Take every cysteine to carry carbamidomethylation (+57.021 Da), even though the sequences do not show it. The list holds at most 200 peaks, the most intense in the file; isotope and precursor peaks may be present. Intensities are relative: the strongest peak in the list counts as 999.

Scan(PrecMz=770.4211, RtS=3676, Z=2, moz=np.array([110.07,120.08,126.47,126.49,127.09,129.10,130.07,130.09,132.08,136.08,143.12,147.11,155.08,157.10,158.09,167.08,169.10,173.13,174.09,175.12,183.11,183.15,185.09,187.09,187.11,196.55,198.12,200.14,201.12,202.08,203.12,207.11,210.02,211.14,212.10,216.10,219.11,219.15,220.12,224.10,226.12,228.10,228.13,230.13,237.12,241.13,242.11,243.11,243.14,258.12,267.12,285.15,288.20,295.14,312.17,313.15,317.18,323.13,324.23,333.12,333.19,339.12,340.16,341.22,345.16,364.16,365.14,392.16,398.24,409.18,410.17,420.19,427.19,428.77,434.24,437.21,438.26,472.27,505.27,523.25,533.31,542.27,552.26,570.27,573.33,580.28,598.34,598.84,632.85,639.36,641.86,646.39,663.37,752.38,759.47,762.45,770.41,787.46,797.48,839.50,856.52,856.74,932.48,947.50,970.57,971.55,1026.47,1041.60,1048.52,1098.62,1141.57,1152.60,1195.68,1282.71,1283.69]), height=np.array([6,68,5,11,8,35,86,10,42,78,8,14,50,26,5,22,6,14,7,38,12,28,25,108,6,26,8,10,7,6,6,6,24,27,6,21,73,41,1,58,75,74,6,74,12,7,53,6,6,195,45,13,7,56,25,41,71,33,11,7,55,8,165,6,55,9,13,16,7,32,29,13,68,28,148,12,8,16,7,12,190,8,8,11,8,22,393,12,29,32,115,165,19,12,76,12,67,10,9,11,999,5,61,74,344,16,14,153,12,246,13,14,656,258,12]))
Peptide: AWSPGANPLLVTGTR (0.99)
Precursor error: +4.6 ppm; Matched intensity: 74%; From protein: Protein transport protein SEC31 (SMACR_06728, A0A8S8ZL78); Measured neutral mass: 1538.828 Da; Peptide ends: one end was not made by the enzyme
Peaks accounted for: {"856.52": "y8", "1195.68": "y12", "598.34": "y12^2", "970.57": "y9", "1282.71": "y13", "1098.62": "y11", "258.12": "b2", "533.31": "y5", "646.39": "y6", "340.16": "int PGAN", "1041.60": "y10", "434.24": "y4", "641.86": "y13^2", "759.47": "y7", "226.12": "int PGA", "230.13": "a2", "224.10": "int SPG-18", "333.19": "y3", "345.16": "b3", "242.11": "int SPG", "155.08": "int PG", "313.15": "int SPGA", "175.12": "y1", "632.85": "y13-18^2", "183.15": "int PL-28", "428.77": "y8^2", "211.14": "int PL", "157.10": "int SP-28", "185.09": "int SP", "167.08": "int SP-18", "173.13": "int VT-28", "183.11": "int VT-18", "437.21": "int PGANP", "839.50": "y8-17", "324.23": "int PLL", "570.27": "b6", "552.26": "b6-18", "127.09": "int PG-28", "542.27": "a6", "201.12": "int VT", "243.11": "int GAN", "212.10": "int NP", "158.09": "y1-17"}

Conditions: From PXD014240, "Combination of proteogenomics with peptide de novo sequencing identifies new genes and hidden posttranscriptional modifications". The material is from Sordaria macrospora. The sample was digested using trypsin.